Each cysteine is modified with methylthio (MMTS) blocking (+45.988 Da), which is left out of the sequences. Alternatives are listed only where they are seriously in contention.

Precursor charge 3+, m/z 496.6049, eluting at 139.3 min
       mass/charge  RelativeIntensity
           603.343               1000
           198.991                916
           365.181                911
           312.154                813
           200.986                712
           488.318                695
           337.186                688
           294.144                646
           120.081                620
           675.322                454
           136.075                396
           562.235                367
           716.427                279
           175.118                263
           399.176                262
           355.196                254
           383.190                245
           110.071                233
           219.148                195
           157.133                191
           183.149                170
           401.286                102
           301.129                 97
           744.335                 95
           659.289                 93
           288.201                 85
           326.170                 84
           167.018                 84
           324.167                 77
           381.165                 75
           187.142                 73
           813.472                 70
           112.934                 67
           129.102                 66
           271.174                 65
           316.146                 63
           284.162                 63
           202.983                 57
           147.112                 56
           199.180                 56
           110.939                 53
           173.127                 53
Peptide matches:
1. NFHYLPLDSLIR: 99%
Monoisotopic mass: 1486.7932 Da | Error: -0.3 ppm | Share of listed intensity explained: 44% | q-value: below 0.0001 | Source protein: Conserved oligomeric Golgi complex subunit 2 (COG2, P53271) | Position in protein: 54-65 | Organism: Saccharomyces cerevisiae | Order taken from the database: N1-H3
Identified fragments: y_5+ = 603.343, y_4+ = 488.318, imm. F = 120.081, b_5+ = 675.322, imm. Y = 136.075, b_4+ = 562.235, y_6+ = 716.427, y_1+ = 175.118, b_3+ = 399.176, imm. H = 110.071, y_3+ = 401.286, HY internal = 301.129, y_2+ = 288.201, PLD internal = 326.170, b_3-H2O+ = 381.165, y_7+ = 813.472, y_2-NH3+ = 271.174, LDS internal = 316.146

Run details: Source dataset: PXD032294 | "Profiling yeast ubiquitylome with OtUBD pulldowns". The sample derives from Saccharomyces cerevisiae. Sample details: material: whole cell lysate, affinity pulldown eluate; medium: YPD; time: mid-exponential phase. Digestion was done with trypsin. Source instrument: Q Exactive.